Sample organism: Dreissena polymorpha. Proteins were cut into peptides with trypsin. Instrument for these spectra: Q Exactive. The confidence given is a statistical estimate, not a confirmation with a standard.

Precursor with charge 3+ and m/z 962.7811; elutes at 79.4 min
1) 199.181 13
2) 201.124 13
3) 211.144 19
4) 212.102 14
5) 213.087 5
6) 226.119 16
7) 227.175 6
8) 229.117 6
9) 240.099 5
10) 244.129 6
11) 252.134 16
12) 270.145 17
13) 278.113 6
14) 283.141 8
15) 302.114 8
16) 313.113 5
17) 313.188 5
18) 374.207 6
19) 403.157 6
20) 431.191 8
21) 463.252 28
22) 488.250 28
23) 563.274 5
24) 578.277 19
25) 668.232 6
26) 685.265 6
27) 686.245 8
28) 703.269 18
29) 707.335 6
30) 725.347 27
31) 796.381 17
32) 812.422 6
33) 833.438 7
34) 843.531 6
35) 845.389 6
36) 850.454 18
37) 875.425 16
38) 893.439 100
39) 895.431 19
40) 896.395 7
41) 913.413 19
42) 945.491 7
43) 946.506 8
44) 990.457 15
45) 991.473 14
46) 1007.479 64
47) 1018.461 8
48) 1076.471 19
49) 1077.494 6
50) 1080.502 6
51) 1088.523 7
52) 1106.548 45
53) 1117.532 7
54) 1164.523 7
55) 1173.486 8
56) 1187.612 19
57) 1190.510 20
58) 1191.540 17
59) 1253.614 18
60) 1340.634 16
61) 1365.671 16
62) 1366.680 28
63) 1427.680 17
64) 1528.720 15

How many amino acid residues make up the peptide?
It has 26 residues.

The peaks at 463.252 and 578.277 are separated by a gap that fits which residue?
The spacing of 115.025 matches aspartate (D), whose residue mass is 115.027.

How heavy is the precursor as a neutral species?
Taking the proton mass 1.00728 off the m/z and then multiplying by 3 gives 2885.321 Da.

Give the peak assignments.
211.144 is internal-PL | 212.102 is internal-NP | 252.134 is internal-PAT-H2O | 270.145 is internal-PAT | 278.113 is internal-YN | 283.141 is internal-NPA | 302.114 is b2 | 374.207 is internal-PLY | 403.157 is b3 | 431.191 is internal-PAFD | 463.252 is y4 | 488.250 is internal-NPLY | 578.277 is y5 | 685.265 is b6-H2O | 686.245 is b6-NH3 | 703.269 is b6 | 707.335 is y6-H2O | 725.347 is y6 | 796.381 is y7 | 875.425 is y8-H2O | 893.439 is y8 | 913.413 is b8 | 990.457 is y9-NH3 | 1007.479 is y9 | 1076.471 is b9 | 1106.548 is y10 | 1173.486 is b10-NH3 | 1190.510 is b10 | 1253.614 is y11 | 1340.634 is y12 | 1427.680 is y13 | 1528.720 is y14

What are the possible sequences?
WDTEGNPLYNPATSSFVNPAFDNTTK
Estimated confidence: firm
Alternatives: none

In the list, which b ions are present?
b2, b3, b6, b8, b9 and b10.

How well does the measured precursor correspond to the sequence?
Theoretical m/z 962.7787; mass error +2.4 ppm.

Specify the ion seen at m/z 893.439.
That's y8 at m/z 893.439, in other words the last 8 residues (PAFDNTTK), charge 1+.